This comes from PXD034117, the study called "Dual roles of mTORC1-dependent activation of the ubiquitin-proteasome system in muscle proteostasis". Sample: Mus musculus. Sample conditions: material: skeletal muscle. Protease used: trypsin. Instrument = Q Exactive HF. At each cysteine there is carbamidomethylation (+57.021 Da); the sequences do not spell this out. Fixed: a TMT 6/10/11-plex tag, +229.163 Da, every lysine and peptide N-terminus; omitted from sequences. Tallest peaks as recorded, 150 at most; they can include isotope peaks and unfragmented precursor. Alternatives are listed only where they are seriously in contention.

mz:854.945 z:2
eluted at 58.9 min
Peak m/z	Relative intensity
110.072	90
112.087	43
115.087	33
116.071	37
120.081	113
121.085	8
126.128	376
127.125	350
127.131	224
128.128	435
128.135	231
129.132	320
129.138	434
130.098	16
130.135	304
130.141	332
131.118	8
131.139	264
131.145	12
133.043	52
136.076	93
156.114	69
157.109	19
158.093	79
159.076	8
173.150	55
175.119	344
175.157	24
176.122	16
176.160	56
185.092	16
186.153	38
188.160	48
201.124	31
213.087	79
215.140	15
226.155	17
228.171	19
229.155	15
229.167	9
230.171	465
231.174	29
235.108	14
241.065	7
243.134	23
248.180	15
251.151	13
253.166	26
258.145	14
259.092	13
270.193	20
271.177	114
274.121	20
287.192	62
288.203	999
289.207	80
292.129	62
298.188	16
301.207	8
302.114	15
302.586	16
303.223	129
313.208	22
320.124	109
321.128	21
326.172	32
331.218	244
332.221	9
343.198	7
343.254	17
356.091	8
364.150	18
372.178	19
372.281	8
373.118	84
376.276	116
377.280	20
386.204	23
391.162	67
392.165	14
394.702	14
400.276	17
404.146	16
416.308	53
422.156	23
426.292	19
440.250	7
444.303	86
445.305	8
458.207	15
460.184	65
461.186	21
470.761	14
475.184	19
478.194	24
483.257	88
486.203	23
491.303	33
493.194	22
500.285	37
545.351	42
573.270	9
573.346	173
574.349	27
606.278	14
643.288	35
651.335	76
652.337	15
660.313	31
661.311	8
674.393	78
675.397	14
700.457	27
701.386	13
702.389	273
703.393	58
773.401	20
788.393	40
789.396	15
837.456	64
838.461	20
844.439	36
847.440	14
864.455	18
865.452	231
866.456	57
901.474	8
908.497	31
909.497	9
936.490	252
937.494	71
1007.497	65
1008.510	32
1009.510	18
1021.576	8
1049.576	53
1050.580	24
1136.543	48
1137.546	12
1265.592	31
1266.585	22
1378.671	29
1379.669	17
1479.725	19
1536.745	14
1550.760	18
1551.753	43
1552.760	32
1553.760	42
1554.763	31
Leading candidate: TIEEYAICPDLR
Confidence in the match: 0.99
Competing matches: -
Modifications: only the fixed ones; Share of listed intensity explained: 81%; Backbone bonds with an ion: 10 of 11; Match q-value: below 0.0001; Protein's organism: Mus musculus; Measured neutral mass: 1707.875 Da
Identified fragments:
R-NH3 immonium: 112.09
reporter ion: 126.13
reporter ion: 127.13
reporter ion: 127.13
reporter ion: 128.13
reporter ion: 128.14
reporter ion: 129.13
reporter ion: 129.14
reporter ion: 130.14
reporter ion: 130.14
reporter ion: 131.14
reporter ion: 131.15
C(cam) immonium: 133.04
Y immonium: 136.08
y1-H2O: 157.11
y1-NH3: 158.09
y1: 175.12
y1 M+1: 176.12
int. PD-CO: 185.09
int. PD: 213.09
int. IE-CO: 215.14
tag ion: 230.17
tag ion M+1: 231.17
int. YA: 235.11
int. IE: 243.13
int. EE: 259.09
y2-H2O: 270.19
y2-NH3: 271.18
int. IC: 274.12
y2: 288.20
y2 M+1: 289.21
a1: 303.22
int. PDL: 326.17
b1: 331.22
b1 M+1: 332.22
int. EYA: 364.15
int. IEE: 372.18
int. CPD: 373.12
y3-NH3: 386.20
int. EEY-H2O: 404.15
a2: 416.31
int. EEY: 422.16
b2-H2O: 426.29
b2: 444.30
b2 M+1: 445.31
y4-NH3: 483.26
int. ICPD: 486.20
int. EEYA: 493.19
y4: 500.29
a3: 545.35
b3: 573.35
b3 M+1: 574.35
y5-NH3: 643.29
y5: 660.31
y5 M+1: 661.31
a4: 674.39
a4 M+1: 675.40
b4: 702.39
b4 M+1: 703.39
y6: 773.40
a5: 837.46
a5 M+1: 838.46
y7: 844.44
b5-H2O: 847.44
b5: 865.45
b5 M+1: 866.46
a6: 908.50
a6 M+1: 909.50
b6: 936.49
b6 M+1: 937.49
y8: 1007.50
a7: 1021.58
b7: 1049.58
b7 M+1: 1050.58
y9: 1136.54
y9 M+1: 1137.55
y10: 1265.59
y10 M+1: 1266.59
y11: 1378.67
y11 M+1: 1379.67